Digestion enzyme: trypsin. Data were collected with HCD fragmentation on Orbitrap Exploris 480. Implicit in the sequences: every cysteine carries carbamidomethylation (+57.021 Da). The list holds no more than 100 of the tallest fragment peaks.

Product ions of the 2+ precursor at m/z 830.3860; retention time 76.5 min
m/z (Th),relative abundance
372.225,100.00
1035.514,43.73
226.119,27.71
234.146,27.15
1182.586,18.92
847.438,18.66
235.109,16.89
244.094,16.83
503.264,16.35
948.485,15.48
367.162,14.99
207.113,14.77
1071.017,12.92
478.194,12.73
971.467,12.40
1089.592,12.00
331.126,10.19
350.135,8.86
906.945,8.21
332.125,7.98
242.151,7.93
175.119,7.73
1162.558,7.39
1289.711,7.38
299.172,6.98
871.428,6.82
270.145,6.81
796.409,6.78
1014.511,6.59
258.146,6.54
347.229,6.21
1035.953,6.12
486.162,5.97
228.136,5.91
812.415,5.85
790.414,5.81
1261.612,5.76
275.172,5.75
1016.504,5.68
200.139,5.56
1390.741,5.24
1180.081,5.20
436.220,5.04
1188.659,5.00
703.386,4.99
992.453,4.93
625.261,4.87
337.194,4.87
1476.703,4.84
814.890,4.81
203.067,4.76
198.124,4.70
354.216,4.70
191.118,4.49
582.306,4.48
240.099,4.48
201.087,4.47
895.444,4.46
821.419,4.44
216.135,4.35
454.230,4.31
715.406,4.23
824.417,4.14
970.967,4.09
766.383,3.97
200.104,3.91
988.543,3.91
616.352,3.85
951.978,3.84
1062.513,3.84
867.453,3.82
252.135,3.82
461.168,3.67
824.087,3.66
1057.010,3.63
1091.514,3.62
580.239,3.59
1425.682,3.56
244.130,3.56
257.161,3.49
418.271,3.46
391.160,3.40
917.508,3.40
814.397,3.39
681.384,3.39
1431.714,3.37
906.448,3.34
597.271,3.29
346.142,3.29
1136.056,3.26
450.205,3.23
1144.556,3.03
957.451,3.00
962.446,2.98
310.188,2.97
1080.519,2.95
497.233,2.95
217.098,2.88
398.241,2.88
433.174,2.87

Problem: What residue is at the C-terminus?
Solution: It is lysine (K).

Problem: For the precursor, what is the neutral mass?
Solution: From (m/z − 1.00728) × 2 we get 1658.757 Da.

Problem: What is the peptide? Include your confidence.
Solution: FSDQFSTGSSLMPQK (very strong, 99%)

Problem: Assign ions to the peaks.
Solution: [(198.124, "int. PQ-CO"), (203.067, "int. SD"), (207.113, "a2+"), (217.098, "b2-H2O+"), (226.119, "int. PQ"), (235.109, "b2+"), (244.094, "int. DQ"), (257.161, "y2-H2O+"), (258.146, "y2-NH3+"), (275.172, "y2+"), (331.126, "int. SDQ"), (332.125, "b3-H2O+"), (350.135, "b3+"), (354.216, "y3-H2O+"), (372.225, "y3+"), (391.160, "int. DQF"), (461.168, "b4-NH3+"), (478.194, "b4+"), (503.264, "y4+"), (597.271, "a5+"), (616.352, "y5+"), (625.261, "b5+"), (703.386, "y6+"), (790.414, "y7+"), (847.438, "y8+"), (948.485, "y9+"), (1035.514, "y10+"), (1182.586, "y11+"), (1425.682, "y13+")]

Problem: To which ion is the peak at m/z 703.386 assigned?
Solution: That peak, m/z 703.386, is y6+: the last 6 residues (SLMPQK), charge 1+.

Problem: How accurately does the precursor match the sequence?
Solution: Theoretical m/z = 830.3878, thus error = -2.2 ppm.